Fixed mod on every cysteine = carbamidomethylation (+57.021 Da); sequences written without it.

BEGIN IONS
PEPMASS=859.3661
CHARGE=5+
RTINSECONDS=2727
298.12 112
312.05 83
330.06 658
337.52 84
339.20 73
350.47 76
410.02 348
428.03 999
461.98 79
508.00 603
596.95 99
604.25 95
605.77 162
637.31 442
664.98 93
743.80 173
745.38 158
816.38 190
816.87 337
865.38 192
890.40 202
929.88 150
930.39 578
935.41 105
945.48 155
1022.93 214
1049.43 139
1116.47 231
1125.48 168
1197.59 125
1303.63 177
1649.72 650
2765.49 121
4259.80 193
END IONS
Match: ELTVHHIDHDHSNNPEDGSNWEMLCLYCHDHEHSK
Confidence: uncertain, 60%
Other candidates: n/a
Measured neutral mass: 4291.794 Da
Matched peaks: 637.31 = y5, 1049.43 = y8, 865.38 = y13^2, 929.88 = y14^2, 1022.93 = y15^2, 945.48 = b8, 1197.59 = b10, 1649.72 = b14, 816.38 = b14-H2O^2, 816.87 = b14-NH3^2, 1116.47 = b20-NH3^2

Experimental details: The digesting enzyme was trypsin.